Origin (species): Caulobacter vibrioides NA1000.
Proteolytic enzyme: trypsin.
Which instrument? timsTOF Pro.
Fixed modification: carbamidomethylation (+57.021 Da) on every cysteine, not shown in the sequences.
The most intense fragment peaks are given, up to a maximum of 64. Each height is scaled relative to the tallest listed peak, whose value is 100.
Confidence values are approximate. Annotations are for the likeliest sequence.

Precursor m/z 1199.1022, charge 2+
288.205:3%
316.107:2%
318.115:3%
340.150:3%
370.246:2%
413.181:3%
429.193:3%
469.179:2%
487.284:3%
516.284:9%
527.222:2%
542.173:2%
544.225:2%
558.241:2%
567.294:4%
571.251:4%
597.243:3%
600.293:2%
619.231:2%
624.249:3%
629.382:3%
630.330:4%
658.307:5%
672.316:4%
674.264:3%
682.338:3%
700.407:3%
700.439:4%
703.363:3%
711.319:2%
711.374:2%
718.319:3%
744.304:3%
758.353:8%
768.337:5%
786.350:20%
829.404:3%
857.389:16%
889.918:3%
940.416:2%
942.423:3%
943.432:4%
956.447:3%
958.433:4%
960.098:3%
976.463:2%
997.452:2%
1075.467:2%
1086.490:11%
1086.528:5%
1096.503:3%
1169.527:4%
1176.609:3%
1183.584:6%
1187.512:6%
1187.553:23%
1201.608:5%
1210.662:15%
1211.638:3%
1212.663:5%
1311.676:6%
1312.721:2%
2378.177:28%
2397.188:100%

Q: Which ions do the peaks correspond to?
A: 288.205 = y(2), 429.193 = b(4), 516.284 = y(4), 544.225 = b(5), 629.382 = y(5), 700.407 = y(6), 711.374 = y(13)-H2O++, 758.353 = a(7), 768.337 = b(7)-H2O, 786.350 = b(7), 857.389 = b(8), 940.416 = b(9)-H2O, 958.433 = b(9), 1086.490 = b(10), 1169.527 = b(11)-H2O, 1187.553 = b(11), 1210.662 = y(11), 1311.676 = y(12), 2397.188 = parent

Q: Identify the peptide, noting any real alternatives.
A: DEAIDELATQTPGNLEALNNLR (0.99)

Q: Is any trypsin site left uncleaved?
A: There are none.

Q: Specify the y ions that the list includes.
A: y2, y4, y5, y6, y11 and y12.

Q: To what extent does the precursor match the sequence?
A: Calculation gives m/z 1199.0982, hence an error of +3.3 ppm.